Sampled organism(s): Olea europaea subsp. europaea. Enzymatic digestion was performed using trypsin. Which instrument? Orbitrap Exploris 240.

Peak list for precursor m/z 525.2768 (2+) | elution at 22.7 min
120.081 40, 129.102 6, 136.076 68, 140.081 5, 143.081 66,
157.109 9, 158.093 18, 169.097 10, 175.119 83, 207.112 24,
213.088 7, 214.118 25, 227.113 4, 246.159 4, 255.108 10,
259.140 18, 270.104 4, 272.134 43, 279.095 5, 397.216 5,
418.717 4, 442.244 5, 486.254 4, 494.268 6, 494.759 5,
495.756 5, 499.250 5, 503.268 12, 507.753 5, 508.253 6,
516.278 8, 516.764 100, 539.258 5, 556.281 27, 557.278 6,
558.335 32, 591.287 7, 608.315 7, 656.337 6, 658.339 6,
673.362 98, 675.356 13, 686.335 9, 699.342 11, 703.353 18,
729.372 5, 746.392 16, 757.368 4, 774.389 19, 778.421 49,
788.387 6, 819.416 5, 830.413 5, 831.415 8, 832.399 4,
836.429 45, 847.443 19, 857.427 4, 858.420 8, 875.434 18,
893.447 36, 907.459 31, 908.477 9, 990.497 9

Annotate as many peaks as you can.
| m/z | ion |
|---|---|
| 175.119 | y1 |
| 494.268 | y4 |
| 608.315 | y5 |
| 778.421 | y7 |
| 893.447 | y8 |
| 272.134 | b2 |
| 442.244 | b4 |
| 556.281 | b5 |
| 703.353 | b6 |
| 774.389 | b7 |
| 875.434 | b8 |
| 157.109 | y1-H2O |
| 158.093 | y1-NH3 |
| 259.140 | y2-NH3 |
| 591.287 | y5-NH3 |
| 255.108 | b2-NH3 |
| 539.258 | b5-NH3 |
| 686.335 | b6-NH3 |
| 757.368 | b7-NH3 |
| 857.427 | b8-H2O |
| 858.420 | b8-NH3 |
| 675.356 | a6 |
| 746.392 | a7 |
| 847.443 | a8 |
| 516.278 | parent-H2O^2+ |
| 516.764 | parent-NH3^2+ |
| 120.081 | immonium F |

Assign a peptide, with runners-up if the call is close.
{"RDGLNFATR": "99%"}

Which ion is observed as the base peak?
The signal at m/z 516.764 corresponds to parent-NH3^2+, namely the whole peptide after loss of ammonia.

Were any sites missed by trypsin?
Missed cleavages: 1; C-terminal to R1.

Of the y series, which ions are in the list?
y1, y4, y5, y7 and y8.